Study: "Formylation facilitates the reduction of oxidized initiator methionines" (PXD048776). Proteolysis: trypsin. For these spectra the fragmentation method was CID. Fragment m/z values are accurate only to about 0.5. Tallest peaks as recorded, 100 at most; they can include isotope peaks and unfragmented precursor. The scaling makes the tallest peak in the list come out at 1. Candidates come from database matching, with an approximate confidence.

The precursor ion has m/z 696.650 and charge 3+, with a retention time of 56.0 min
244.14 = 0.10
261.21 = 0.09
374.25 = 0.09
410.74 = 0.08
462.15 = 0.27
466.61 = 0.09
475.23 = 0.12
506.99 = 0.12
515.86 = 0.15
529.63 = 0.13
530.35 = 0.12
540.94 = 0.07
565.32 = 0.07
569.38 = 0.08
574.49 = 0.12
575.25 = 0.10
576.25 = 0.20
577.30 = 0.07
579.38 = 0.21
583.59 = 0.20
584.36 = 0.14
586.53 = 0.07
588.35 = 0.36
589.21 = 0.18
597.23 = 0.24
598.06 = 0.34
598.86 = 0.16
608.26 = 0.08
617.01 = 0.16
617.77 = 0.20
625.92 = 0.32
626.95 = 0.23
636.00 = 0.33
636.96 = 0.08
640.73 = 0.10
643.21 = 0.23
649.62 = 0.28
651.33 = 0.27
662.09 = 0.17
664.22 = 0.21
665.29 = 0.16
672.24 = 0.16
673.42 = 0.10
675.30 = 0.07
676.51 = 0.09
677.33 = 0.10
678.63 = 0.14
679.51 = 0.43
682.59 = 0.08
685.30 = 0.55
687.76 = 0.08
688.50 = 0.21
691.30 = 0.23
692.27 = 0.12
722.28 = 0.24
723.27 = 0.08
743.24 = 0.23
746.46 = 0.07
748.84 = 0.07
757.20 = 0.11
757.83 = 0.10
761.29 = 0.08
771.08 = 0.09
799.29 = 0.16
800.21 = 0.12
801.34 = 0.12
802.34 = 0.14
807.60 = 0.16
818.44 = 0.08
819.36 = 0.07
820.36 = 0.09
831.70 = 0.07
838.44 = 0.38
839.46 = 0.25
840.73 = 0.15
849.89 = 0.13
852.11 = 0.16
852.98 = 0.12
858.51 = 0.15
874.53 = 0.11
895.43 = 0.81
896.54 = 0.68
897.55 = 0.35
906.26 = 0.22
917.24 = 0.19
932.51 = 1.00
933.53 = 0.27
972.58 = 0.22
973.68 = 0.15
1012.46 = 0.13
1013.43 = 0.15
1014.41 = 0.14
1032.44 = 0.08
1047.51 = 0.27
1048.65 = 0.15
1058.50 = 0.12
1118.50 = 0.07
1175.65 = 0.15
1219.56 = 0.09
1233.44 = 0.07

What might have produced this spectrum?
  EAIHM(ox)YGPDYGFDTTINK (confidence 99%)

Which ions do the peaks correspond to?
244.14 [y2-NH3], 261.21 [y2], 374.25 [y3], 475.23 [y4], 515.86 [b9²⁺], 529.63 [y9²⁺], 576.25 [y5], 577.30 [y5 iso1], 588.35 [b10-H2O²⁺], 597.23 [b10²⁺], 598.06 [b5], 625.92 [b11²⁺], 636.00 [y11²⁺], 664.22 [y12²⁺], 691.30 [y6], 692.27 [y6 iso1], 743.24 [b6-H2O], 761.29 [b6], 807.60 [b14²⁺], 818.44 [b7], 820.36 [y7-H2O], 838.44 [y7], 839.46 [y7 iso1], 895.43 [y8], 1058.50 [y9]

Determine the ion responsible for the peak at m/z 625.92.
m/z 625.92, ion b11²⁺, the first 11 residues (EAIHMYGPDYG), charge 2+.